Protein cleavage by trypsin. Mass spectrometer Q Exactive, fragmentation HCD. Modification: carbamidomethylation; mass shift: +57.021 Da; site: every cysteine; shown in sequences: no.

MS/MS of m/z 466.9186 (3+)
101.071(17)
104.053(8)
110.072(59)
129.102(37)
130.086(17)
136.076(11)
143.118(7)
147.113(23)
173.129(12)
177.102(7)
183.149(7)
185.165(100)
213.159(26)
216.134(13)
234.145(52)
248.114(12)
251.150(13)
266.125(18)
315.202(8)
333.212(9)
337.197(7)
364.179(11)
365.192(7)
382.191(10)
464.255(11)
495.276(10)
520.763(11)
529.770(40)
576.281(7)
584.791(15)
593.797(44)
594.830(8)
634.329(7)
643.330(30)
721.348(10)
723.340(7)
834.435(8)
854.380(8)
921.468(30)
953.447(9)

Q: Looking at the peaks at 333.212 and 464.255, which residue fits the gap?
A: The residue matching the gap of 131.043 is methionine (M), residue mass 131.040.

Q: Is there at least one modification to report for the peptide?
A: Negative.

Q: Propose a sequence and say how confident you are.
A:
1. IVGAHSLQEMVSK (confidence 99%)

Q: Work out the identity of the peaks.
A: 101.071 Q immonium; 104.053 M immonium; 110.072 H immonium; 129.102 y1-18; 130.086 y1-17; 147.113 y1; 185.165 a2; 213.159 b2; 216.134 y2-18; 234.145 y2; 266.125 internal GAH; 315.202 y3-18; 333.212 y3; 365.192 internal VGAH; 464.255 y4; 520.763 y9-18^2; 529.770 y9^2; 584.791 y11-18^2; 593.797 y11^2; 634.329 y12-18^2; 643.330 y12^2; 721.348 y6; 834.435 y7; 921.468 y8

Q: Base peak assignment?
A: The peak at m/z 185.165 is assigned to a2, which represents the first 2 residues (IV), charge 1+, minus CO.

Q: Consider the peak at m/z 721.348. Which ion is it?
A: Assignment for m/z 721.348: y6, i.e. the last 6 residues (QEMVSK), charge 1+.

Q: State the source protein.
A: 6-phosphogluconate dehydrogenase, decarboxylating (NEMVEDRAFT_v1g230495, A7SLT6), residues 54 to 66.

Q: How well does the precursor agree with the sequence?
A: We calculate m/z 466.9185, so the error is +0.2 ppm.